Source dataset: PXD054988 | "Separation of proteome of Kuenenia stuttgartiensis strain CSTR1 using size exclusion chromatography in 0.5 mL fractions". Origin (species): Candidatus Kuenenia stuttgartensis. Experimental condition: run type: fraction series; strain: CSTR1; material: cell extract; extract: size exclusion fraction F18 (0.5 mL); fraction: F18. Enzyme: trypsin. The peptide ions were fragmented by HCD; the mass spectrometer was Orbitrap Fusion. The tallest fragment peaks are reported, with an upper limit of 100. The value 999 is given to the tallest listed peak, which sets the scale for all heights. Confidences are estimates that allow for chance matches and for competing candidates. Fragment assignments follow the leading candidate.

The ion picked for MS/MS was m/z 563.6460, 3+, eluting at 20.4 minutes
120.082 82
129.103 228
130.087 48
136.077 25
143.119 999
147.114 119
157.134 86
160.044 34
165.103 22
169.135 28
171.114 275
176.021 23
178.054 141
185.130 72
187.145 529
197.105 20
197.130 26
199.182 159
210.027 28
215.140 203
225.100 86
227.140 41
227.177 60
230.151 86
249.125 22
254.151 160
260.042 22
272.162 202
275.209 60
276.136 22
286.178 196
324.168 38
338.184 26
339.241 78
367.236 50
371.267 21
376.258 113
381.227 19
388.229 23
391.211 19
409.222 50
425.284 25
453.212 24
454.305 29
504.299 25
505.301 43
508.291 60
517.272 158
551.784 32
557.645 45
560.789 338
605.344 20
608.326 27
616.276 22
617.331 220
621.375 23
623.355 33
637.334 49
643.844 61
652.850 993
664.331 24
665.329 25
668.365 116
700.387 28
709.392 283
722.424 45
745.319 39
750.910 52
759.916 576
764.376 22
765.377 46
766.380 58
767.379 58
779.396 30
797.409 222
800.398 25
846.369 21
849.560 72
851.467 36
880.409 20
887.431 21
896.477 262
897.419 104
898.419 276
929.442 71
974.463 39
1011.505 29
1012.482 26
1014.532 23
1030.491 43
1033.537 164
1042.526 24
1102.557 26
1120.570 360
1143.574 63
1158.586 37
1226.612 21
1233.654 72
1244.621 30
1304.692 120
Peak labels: 129.103 [y1-H2O], 130.087 [y1-NH3], 136.077 [immonium Y], 143.119 [a2], 147.114 [y1], 157.134 [internal-IA-CO], 171.114 [b2], 185.130 [internal-IA], 187.145 [internal-IT-CO], 197.105 [internal-SH-CO], 197.130 [internal-IT-H2O], 215.140 [internal-IT], 225.100 [internal-SH], 230.151 [internal-TK], 254.151 [b3-H2O], 272.162 [b3], 275.209 [y2], 286.178 [internal-TIA], 324.168 [internal-SHV], 338.184 [internal-ISH], 367.236 [b4-H2O], 376.258 [y3], 388.229 [b8-H2O²⁺], 409.222 [internal-AISH], 453.212 [internal-SHVE], 505.301 [y4], 517.272 [y8²⁺], 551.784 [y9-H2O²⁺], 557.645 [p-H2O³⁺], 560.789 [y9²⁺], 608.326 [y10-H2O²⁺], 617.331 [y10²⁺], 643.844 [y11-H2O²⁺], 652.850 [y11²⁺], 668.365 [y5], 700.387 [y12-H2O²⁺], 709.392 [y12²⁺], 750.910 [y13-H2O²⁺], 759.916 [y13²⁺], 779.396 [y6-H2O], 797.409 [y6], 896.477 [y7], 1033.537 [y8], 1102.557 [y9-H2O], 1120.570 [y9], 1233.654 [y10], 1304.692 [y11]
Best candidate: GITIAISHVEYETKK, firm
Modifications: none
Molecular formula: C76H125N19O24
Precursor mass error: +1.0 ppm
Share of listed intensity explained: 77%
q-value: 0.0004
Neutral mass: 1687.916 Da
Stretches of unproven order: G1-I2